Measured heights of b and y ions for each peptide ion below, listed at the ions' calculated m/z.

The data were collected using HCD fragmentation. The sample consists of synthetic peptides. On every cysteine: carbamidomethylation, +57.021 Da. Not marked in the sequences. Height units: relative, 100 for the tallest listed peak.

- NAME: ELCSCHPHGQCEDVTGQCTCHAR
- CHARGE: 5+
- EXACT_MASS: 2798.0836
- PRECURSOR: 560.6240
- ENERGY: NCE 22
# mass	intensity	Annotation
175.119	1	y1
243.134	1	b2
246.156	1	y2
311.466	1	y7+++
322.650	1	y5++
330.473	2	y8+++
364.155	15	y9+++
383.215	1	y3
394.147	1	b6++
397.178	4	y10+++
402.666	4	y6++
403.165	2	b3
435.521	1	y11+++
456.174	1	b11+++
466.695	4	y7++
490.197	1	b4
495.206	47	y8++
499.189	1	b12+++
511.203	1	b8++
537.531	5	b13+++
543.246	2	y4
545.729	100	y9++
570.554	1	b14+++
595.264	19	y10++
603.743	1	b10++
604.236	2	b15+++
644.293	2	y5
652.777	16	y11++
671.609	1	y17+++
683.758	1	b11++
717.295	1	y18+++
717.298	1	y12++
748.279	1	b12++
787.286	1	b6
804.324	3	y6
805.793	15	b13++
806.299	12	b20+++
855.327	3	b14++
989.404	1	y8
$$$$

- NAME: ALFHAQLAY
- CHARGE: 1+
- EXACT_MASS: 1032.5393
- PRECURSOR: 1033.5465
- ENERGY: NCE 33
# mass	intensity	Annotation
182.081	2	y1
185.128	5	b2
253.118	2	y2
332.197	3	b3
366.202	1	y3
469.256	69	b4
494.261	2	y4
540.293	91	b5
668.352	100	b6
702.357	16	y6
781.436	48	b7
849.425	4	y7
852.473	24	b8
$$$$

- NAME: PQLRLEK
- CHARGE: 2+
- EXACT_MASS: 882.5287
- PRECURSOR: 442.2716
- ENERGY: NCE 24
# mass	intensity	Annotation
147.113	44	y1
226.119	58	b2
248.156	1	b4++
276.155	6	y2
304.698	2	b5++
339.203	6	b3
369.219	38	b6++
389.239	5	y3
393.745	20	y6++
495.304	7	b4
545.341	15	y4
608.388	9	b5
658.425	100	y5
737.430	64	b6
786.483	74	y6
$$$$

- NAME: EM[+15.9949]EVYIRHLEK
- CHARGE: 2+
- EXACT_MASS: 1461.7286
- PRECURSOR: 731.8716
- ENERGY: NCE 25
# mass	intensity	Annotation
147.113	26	y1
276.155	37	y2
277.085	15	b2
389.239	18	y3
505.196	21	b4
593.833	24	y9++
594.298	29	b9++
658.819	100	b10++
667.350	38	y10++
682.399	36	y5
795.484	34	y6
958.547	66	y7
1057.615	31	y8
1074.504	20	b8
1186.658	42	y9
1187.588	21	b9
$$$$

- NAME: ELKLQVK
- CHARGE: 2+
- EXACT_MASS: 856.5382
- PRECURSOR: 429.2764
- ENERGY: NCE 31
# mass	intensity	Annotation
147.113	100	y1
243.134	6	b2
246.181	62	y2
308.213	29	y5++
356.224	19	b6++
364.755	24	y6++
371.229	5	b3
374.240	32	y3
484.313	11	b4
487.324	81	y4
612.372	12	b5
615.419	73	y5
711.440	9	b6
728.503	6	y6
$$$$

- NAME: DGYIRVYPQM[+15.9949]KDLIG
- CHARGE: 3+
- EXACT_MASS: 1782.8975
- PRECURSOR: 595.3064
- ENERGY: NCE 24
# mass	intensity	Annotation
173.056	3	b2
189.123	11	y2
303.156	2	b5++
336.119	8	b3
352.690	3	b6++
410.715	1	y7++
434.222	6	b7++
449.203	1	b4
459.242	29	y8++
482.748	3	b8++
540.773	3	y9++
545.329	4	y5
546.777	2	b9++
620.295	2	b10++
668.358	9	y11++
684.342	2	b11++
692.365	6	y6
704.373	16	b6
724.900	23	y12++
741.856	27	b12++
798.398	100	b13++
806.432	9	y13++
820.423	2	y7
854.940	4	b14++
867.436	39	b7
917.476	13	y8
1092.547	2	b9
1239.583	2	b10
$$$$